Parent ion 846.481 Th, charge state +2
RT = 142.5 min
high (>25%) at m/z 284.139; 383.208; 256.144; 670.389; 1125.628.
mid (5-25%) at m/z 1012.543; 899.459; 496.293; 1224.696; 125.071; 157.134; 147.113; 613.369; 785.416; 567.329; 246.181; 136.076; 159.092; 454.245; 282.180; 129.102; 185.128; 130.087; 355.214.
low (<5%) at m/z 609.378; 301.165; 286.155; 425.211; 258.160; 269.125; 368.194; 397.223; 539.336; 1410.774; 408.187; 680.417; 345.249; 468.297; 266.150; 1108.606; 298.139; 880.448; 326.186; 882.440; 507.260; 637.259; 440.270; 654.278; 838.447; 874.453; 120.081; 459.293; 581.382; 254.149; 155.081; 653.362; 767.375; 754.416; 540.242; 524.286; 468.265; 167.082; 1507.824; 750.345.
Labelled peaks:
m/z 147.113: y1 +K
m/z 246.181: y2 +V
m/z 345.249: y3 +V
m/z 459.293: y4 +N
m/z 613.369: y6 +PG
m/z 670.389: y7 +G
m/z 785.416: y8 +D
m/z 899.459: y9 +N
m/z 1012.543: y10 +L
m/z 1125.628: y11 +L
m/z 1224.696: y12 +V
m/z 1410.774: y13 +W
m/z 1507.824: y14 +P
m/z 754.416: y14 2+
m/z 185.128: b2 +AL
m/z 282.180: b3 +P
m/z 468.265: b4 +W
m/z 567.329: b5 +V
m/z 680.417: b6 +L
m/z 129.102: y1-H2O
m/z 130.087: y1-NH3
m/z 653.362: y7-NH3
m/z 882.440: y9-NH3
m/z 1108.606: y11-NH3
m/z 157.134: a2
m/z 539.336: a5
m/z 155.081: internal-GP
m/z 256.144: internal-PW-CO
m/z 258.160: internal-WV-CO
m/z 269.125: internal-PGN
m/z 284.139: internal-PW
m/z 286.155: internal-WV
m/z 368.194: internal-PGNV
m/z 383.208: internal-PWV
m/z 397.223: internal-LPW
m/z 496.293: internal-LPWV
m/z 609.378: internal-PWVLL
m/z 159.092: imm(W)
Peptide matches:
#1 ALPWVLLNDGPGNVVK: 99%
Chemical formula: C79H126N20O21 | Calculated mass: 1690.9406 Da | Bonds covered: 13 of 15 | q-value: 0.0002

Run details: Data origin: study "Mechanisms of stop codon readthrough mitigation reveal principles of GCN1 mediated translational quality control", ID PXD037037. Organisms in this study: Caenorhabditis elegans and Homo sapiens. enzyme=trypsin. Instrument: Q Exactive HF; fragmentation: HCD.